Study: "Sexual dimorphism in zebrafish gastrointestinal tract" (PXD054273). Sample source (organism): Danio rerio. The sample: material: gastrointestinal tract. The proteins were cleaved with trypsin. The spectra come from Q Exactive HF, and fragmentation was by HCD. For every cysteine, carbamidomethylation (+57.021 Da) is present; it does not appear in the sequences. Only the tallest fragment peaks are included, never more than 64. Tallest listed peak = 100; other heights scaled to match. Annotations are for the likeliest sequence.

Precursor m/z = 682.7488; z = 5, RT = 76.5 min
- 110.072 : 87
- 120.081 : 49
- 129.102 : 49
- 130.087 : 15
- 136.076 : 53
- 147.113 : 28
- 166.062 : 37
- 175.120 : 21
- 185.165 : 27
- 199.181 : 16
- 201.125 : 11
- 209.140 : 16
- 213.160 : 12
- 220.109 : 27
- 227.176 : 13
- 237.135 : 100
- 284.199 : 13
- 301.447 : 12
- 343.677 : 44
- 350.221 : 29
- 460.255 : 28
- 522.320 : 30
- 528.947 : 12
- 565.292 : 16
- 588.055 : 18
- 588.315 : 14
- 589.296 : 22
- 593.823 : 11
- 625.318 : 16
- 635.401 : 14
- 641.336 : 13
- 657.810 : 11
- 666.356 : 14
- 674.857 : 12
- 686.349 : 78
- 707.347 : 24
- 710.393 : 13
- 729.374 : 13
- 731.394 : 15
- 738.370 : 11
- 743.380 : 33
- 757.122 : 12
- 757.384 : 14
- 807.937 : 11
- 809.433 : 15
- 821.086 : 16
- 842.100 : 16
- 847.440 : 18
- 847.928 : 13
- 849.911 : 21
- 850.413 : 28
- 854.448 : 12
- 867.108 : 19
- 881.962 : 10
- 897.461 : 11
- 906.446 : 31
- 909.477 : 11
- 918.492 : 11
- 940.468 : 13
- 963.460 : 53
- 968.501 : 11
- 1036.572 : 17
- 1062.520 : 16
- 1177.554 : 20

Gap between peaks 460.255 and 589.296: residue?
Observed 129.041, residue mass 129.043, matched to glutamate (E).

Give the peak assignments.
y1 +R (175.120), y4 +GVE (460.255), y5 +E (589.296), y6 +P (686.349), y6^2+ (343.677), y8 +GY (906.446), y9 +G (963.460), y10 +V (1062.520), y11 +D (1177.554), y12^2+ +H (657.810), y13^2+ +V (707.347), y16^2+ +GID (849.911), b2 +VH (237.135), b3 +L (350.221), b13^2+ (674.857), b14^2+ +H (743.380), b19^3+ (666.356), b25^3+ (854.448), y17-H2O^2+ (897.461), a2 (209.140), internal LL-CO (199.181), internal LL (227.176), internal LLG (284.199), immonium H (110.072), immonium F (120.081), immonium Y (136.076), y16^2+ isotope (850.413)

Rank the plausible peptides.
VHLGSVFM[+15.9949]PHGLGHLLGIDVHDVGGYPEGVER
Assignment confidence: high

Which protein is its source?
Xaa-Pro dipeptidase (pepd, Q7SXT5), residues 358 to 389.

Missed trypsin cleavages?
There are none.

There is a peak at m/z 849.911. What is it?
The identity of the m/z 849.911 peak is y16^2+: the last 16 residues (GIDVHDVGGYPEGVER), charge 2+.